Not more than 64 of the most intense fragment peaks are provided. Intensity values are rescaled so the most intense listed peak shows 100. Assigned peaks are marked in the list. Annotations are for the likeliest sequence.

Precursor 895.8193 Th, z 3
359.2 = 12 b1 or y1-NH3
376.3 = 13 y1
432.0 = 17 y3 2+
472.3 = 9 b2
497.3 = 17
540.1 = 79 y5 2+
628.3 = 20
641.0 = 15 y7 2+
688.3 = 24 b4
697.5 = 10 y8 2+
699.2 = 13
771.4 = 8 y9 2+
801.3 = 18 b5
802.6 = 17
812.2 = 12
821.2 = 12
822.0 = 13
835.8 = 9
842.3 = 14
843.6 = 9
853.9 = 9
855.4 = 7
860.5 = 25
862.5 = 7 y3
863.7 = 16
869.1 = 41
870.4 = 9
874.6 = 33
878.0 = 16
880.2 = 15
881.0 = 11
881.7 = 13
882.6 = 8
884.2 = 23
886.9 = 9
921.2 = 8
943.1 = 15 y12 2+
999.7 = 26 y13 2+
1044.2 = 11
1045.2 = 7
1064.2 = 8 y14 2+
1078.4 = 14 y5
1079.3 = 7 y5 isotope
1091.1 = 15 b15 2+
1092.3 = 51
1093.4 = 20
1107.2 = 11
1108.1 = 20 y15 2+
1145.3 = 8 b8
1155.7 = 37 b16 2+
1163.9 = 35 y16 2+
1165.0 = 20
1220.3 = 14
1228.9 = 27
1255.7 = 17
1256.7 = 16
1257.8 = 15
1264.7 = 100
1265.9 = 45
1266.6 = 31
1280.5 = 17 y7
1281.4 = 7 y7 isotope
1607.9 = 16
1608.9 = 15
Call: [+229.1629]-EISELNETFLSDSEK[+229.1629]EK[+229.1629]
Confidence: very high, 99%
Could also be: none found
Calculated monoisotopic mass: 2684.4365 Da
Matched intensity: 35%
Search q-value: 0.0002
Protein match: GRIP and coiled-coil domain-containing protein 2 (GCC2, Q8IWJ2)
Residues: 436-452
Taxon: Homo sapiens
Observed mass: 2684.436 Da
Order taken from the database: N6-T8, S11-D12, S13-E14

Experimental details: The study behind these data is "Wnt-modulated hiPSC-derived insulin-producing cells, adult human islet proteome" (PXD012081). The sample derives from Homo sapiens. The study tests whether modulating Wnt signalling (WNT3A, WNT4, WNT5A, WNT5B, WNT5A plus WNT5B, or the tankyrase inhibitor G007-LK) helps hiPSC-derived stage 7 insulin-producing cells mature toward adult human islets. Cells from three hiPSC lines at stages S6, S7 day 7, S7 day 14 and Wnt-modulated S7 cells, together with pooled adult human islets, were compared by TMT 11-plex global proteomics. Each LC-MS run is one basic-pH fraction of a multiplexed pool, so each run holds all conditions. The enzyme used for digestion was trypsin. The instrument in this experiment was Orbitrap Fusion; ions were fragmented by CID. Expect fragment mass errors of up to 0.5 m/z.